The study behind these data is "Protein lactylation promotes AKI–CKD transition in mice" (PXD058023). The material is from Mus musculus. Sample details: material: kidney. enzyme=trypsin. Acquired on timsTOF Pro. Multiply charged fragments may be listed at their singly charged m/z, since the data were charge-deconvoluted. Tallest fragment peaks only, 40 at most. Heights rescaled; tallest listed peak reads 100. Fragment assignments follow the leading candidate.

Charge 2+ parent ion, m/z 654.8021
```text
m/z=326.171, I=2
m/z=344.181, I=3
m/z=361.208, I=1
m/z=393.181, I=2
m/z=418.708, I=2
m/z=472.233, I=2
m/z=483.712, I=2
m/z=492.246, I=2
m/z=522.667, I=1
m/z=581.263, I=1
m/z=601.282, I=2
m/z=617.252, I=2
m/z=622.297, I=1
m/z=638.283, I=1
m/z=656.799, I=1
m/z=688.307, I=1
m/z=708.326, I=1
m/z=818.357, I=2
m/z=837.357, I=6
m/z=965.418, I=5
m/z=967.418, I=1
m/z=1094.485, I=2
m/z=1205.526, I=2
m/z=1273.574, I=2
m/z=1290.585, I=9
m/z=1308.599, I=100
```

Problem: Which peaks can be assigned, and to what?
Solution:
- y3, 393.181
- y4, 492.246
- y6, 708.326
- y7, 837.357
- y8, 965.418
- y9, 1094.485
- b2, 344.181
- b3, 472.233
- b4, 601.282
- b5, 688.307
- b2-H2O, 326.171
- precursor, 1308.599

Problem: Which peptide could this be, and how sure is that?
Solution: K(+86.04)EQESEVDMK [0.90]